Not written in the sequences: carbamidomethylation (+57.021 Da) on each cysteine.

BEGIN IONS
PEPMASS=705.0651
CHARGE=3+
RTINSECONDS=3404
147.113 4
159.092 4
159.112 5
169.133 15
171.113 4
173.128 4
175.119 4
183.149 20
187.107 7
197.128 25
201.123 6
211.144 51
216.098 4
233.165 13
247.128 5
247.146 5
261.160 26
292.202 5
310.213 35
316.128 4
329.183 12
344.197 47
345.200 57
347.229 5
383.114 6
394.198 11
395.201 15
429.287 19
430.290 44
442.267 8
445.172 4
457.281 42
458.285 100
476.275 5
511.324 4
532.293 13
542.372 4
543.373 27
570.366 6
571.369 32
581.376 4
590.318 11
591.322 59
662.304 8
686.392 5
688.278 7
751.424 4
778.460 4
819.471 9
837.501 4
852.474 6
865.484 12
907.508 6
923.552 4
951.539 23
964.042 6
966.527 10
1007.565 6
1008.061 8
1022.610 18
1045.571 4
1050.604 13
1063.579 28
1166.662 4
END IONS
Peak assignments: 147.113 is y_1, 347.229 is y_3, 778.460 is y_7, 865.484 is y_8, 966.527 is y_9, 1063.579 is y_10, 532.293 is y_10^2, 907.508 is y_17^2, 964.042 is y_18^2, 1007.565 is y_19^2, 187.107 is b_2, 837.501 is b_8, 951.539 is b_9, 476.275 is b_9^2, 1050.604 is b_10, 1045.571 is y_10-H2O, 686.392 is y_13-H2O^2, 819.471 is b_8-H2O, 159.112 is a_2, 1022.610 is a_10, 1008.061 is y_19^2 13C
Proposed peptide: VSLNGRPLNVPTSGNFLSIK (0.99)
Mods: none; Elemental formula: C94H157N27O28; Calculated monoisotopic mass: 2112.1691 Da; Precursor error: +2.0 ppm; Intensity explained: 20%; Bond coverage: 11 of 19; Precursor neutral mass: 2112.173 Da

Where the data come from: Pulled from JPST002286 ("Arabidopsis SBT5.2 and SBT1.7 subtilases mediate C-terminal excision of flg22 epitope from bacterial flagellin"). Experimental condition: organism: Arabidopsis thaliana; strain: Columbia; material: leaf apoplastic fluid; genotype: wild type; extract: Lys-C/trypsin digest. The proteins were cleaved with trypsin. Fragmentation: HCD; instrument: Q Exactive.